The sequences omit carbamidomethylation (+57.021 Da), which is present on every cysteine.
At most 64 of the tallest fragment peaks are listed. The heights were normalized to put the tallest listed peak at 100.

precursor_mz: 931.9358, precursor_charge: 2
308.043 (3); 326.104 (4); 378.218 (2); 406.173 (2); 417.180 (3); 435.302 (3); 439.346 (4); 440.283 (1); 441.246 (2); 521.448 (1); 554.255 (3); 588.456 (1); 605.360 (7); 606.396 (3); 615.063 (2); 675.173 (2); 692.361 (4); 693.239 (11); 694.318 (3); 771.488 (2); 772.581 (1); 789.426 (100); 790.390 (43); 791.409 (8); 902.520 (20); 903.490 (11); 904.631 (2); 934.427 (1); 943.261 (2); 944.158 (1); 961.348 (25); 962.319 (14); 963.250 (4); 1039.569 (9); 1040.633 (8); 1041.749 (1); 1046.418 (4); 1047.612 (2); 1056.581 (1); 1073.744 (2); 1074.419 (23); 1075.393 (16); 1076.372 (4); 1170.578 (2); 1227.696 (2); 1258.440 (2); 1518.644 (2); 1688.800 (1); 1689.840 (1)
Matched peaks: 406.173 = b3; 605.360 = y5; 692.361 = y6; 693.239 = b6; 789.426 = y7; 902.520 = y8; 961.348 = b8; 1039.569 = y9; 1074.419 = b9; 1170.578 = y10; 1518.644 = b13; 1688.800 = b15
Leading candidate: [Gln->pyro-Glu]-QFFDDGMHLPSPYGIR [99%]
Modified residues: cyclisation to pyroglutamate on the N-terminus
Elemental formula: C86H119N21O24S
Monoisotopic mass: 1861.8458 Da
Precursor mass error: +6.1 ppm
Matched intensity: 55%
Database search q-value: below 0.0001
Source protein: Aerobic glycerol-3-phosphate dehydrogenase (glpD, P13035)
Protein positions: 212-227
Neutral mass: 1861.857 Da

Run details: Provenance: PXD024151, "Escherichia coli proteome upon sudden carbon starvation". The material is from Escherichia coli. The sample: material: cells. Digestion enzyme: trypsin. Fragment spectra were generated by CID and measured on LTQ Orbitrap Elite.